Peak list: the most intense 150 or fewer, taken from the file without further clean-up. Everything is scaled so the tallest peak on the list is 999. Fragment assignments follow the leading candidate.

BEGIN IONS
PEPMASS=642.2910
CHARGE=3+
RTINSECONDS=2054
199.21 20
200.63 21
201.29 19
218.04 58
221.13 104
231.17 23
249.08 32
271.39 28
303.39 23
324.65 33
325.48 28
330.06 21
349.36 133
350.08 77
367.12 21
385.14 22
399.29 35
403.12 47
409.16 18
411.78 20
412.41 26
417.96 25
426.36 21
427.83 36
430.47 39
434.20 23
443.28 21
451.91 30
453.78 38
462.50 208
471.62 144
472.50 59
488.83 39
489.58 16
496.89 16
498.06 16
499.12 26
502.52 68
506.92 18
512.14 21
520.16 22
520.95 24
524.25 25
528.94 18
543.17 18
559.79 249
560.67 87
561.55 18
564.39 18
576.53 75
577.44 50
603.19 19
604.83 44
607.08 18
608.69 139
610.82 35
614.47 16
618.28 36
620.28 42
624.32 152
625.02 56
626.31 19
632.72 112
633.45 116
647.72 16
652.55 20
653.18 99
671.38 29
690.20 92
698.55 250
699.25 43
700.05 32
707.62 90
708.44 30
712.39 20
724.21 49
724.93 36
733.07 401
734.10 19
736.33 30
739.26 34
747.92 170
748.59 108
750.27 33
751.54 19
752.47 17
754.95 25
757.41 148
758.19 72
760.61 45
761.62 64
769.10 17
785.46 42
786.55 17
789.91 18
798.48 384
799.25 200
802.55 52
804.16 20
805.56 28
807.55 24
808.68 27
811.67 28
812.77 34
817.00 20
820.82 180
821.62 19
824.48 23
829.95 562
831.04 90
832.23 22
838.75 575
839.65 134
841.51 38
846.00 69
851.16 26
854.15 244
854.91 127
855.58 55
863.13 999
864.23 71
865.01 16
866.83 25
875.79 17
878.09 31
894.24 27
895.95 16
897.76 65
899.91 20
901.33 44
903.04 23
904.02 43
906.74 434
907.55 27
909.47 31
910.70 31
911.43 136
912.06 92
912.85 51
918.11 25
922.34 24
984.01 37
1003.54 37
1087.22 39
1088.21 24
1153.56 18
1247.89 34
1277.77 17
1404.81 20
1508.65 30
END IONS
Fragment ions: y2 (218.04), y8 2+ (451.91), y9 (1003.54), y10 2+ (559.79), y11 2+ (653.18), y12 2+ (733.07), y13 2+ (798.48), y14 2+ (863.13), y15 2+ (906.74), b3 (330.06), b7 (922.34), b12 2+ (748.59), b10-H2O 2+ (632.72), y14-H2O 2+ or b14 2+ (854.15)
Ranking:
  LSEMC[Carbamidomethyl]WDTC[Carbamidomethyl]VGRPDAK | 90%
Modified residues: carbamidomethylation on C5 and carbamidomethylation on C9
Elemental formula: C79H125N23O27S3
Bonds covered: 10 of 15
Precursor neutral mass: 1923.851 Da

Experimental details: Sample details: organism: Thraustochytrium sp; strain: ATCC 26185; material: cells; treatment: NaCl 0 g/L. Proteins were digested with trypsin. The technique used to fragment the peptides was CID. Fragment m/z values are accurate only to about 0.5.